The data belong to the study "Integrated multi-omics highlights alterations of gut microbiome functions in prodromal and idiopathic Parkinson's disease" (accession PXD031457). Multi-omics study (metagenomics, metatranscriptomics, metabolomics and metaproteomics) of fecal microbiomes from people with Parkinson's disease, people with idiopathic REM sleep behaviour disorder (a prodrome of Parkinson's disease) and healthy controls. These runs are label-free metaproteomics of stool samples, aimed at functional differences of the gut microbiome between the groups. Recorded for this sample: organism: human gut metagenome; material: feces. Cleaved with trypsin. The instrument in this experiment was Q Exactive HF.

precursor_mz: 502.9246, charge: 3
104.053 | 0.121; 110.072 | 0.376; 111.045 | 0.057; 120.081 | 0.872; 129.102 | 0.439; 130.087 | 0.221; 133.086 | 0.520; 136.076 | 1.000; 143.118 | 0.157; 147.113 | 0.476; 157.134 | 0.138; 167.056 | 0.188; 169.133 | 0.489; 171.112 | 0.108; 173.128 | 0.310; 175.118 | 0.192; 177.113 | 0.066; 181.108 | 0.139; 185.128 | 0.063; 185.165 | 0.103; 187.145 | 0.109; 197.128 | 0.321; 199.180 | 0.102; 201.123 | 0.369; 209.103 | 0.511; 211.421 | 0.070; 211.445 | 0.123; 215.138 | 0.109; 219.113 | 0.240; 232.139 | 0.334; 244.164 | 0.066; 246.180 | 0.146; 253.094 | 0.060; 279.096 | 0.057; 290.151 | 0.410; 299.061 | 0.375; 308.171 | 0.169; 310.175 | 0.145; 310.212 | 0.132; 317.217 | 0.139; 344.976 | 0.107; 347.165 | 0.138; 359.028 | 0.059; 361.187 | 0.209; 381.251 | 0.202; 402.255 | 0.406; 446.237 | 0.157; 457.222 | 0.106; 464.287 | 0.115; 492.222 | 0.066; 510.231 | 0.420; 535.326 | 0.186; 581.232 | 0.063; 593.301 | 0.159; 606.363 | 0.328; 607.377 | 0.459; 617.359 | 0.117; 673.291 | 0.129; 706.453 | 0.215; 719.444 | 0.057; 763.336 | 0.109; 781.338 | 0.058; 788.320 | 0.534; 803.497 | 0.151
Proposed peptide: HAVSDYDIAAFAVK, secure
Modified residues: none
Formula: C69H103N17O21
Matched intensity: 53%
Bonds covered: 11 of 13
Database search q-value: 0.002
Assignments: 136.076 is Imm-Y, 120.081 is Imm-F, 788.320 is b7, 209.103 is b2, 147.113 is y1, 129.102 is y1-H2O, 510.231 is b5, 290.151 is AAF internal, 110.072 is Imm-H, 606.363 is y6, 219.113 is AF internal, 130.087 is y1-NH3, 361.187 is AAFA internal, 535.326 is y5, 308.171 is b3, 143.118 is AV-CO internal, 246.180 is y2, 181.108 is a2, 317.217 is y3, 157.134 is IA-CO internal, 673.291 is b6, 464.287 is y4, 171.112 is AV internal, 492.222 is b5-H2O, 185.128 is IA internal, 279.096 is DY internal, 719.444 is y7